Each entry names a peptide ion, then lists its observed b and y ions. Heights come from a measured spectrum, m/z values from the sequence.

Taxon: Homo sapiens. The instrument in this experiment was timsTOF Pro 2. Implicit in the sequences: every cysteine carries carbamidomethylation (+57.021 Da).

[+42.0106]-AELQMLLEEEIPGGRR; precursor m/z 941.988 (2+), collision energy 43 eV
356.1816:524 = b3
445.2630:426 = y4
484.2402:753 = b4
542.3157:704 = y5
615.2807:999 = b5
655.3998:393 = y6
728.3647:491 = b6
841.4488:999 = b7
913.4850:180 = y8
970.4914:360 = b8
1042.5276:426 = y9
1099.5339:655 = b9
1268.6957:639 = y11

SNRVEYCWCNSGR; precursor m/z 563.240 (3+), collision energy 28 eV
297.1266:834 = y5²⁺
319.1725:487 = y3
390.1663:182 = y6²⁺
433.2154:686 = y4
455.1978:452 = b7²⁺
457.2518:96 = b4
586.2944:782 = b5
593.2460:999 = y5
749.3577:851 = b6
779.3253:643 = y6
909.3883:191 = b7
939.3560:495 = y7
1095.4677:104 = b8

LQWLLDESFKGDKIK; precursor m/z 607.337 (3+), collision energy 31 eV
242.1499:250 = b2
388.2918:211 = y3
428.2292:346 = b3
461.7715:413 = y8²⁺
503.3188:106 = y4
526.2928:192 = y9²⁺
541.3133:355 = b4
560.3402:317 = y5
583.8062:500 = y10²⁺
640.3483:279 = y11²⁺
688.4352:346 = y6
696.8903:807 = y12²⁺
789.9299:96 = y13²⁺
835.5036:106 = y7
837.4485:115 = b14²⁺
853.9592:999 = y14²⁺
1166.6052:96 = y10
1279.6892:106 = y11

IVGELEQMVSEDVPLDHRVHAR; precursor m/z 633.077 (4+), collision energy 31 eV
388.2253:751 = y6²⁺
399.2238:360 = b4
482.2834:360 = y4
550.8073:999 = y9²⁺
600.3414:376 = y10²⁺
641.3505:192 = b6
657.8549:536 = y11²⁺
722.3762:296 = y12²⁺
765.8922:863 = y13²⁺
769.4091:200 = b7
775.4434:80 = y6
815.4265:503 = y14²⁺
880.9467:208 = y15²⁺
900.4495:208 = b8
944.9760:296 = y16²⁺
999.5179:168 = b9
1009.4973:288 = y17²⁺